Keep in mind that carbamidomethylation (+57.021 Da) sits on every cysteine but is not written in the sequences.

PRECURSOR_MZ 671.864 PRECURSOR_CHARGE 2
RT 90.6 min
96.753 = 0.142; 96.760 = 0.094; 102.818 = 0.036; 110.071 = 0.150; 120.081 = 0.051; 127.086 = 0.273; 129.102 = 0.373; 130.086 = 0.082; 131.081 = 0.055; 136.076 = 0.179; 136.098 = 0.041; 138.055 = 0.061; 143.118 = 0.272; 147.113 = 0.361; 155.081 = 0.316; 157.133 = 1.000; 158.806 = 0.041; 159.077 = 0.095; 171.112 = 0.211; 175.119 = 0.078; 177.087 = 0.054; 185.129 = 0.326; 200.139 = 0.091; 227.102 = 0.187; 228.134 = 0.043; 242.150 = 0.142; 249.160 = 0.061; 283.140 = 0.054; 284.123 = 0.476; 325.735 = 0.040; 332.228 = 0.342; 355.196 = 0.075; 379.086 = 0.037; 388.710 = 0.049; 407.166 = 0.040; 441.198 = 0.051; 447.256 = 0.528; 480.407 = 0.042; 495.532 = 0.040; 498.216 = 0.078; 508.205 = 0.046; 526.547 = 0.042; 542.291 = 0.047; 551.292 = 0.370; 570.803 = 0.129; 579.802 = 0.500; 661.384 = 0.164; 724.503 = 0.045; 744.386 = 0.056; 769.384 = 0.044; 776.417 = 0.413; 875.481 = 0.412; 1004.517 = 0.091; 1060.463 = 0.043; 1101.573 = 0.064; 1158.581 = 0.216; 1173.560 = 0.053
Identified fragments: 147.113: y1 +K, 332.228: y3 +GK, 447.256: y4 +N[Deamidated], 661.384: y6 +TI, 776.417: y7 +D, 388.710: y7(2+), 875.481: y8 +V, 1004.517: y9 +E, 1101.573: y10 +P, 551.292: y10(2+), 1158.581: y11 +G, 579.802: y11(2+), 185.129: b2 +AI, 242.150: b3 +G, 129.102: y1-18, 130.086: y1-17, 542.291: y10-18(2+), 570.803: y11-18(2+), 157.133: a2, 127.086: internal GP-28, 143.118: internal IG-28, 155.081: internal GP, 171.112: internal IG, 227.102: internal PE, 284.123: internal GPE, 441.198: internal PEVD
Candidates:
- AIGPEVDTIN[Deamidated]GKK [very strong, 99%]
Calculated monoisotopic mass: 1341.7140 Da | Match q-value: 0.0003 | Measured neutral mass: 1341.713 Da

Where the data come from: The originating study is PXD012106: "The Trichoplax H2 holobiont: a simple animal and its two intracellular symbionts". Origin (species): Trichoplax sp. H2. Conditions of this sample: material: whole animals. The enzyme used for digestion was trypsin. Precursors were fragmented using HCD; instrument: Q Exactive.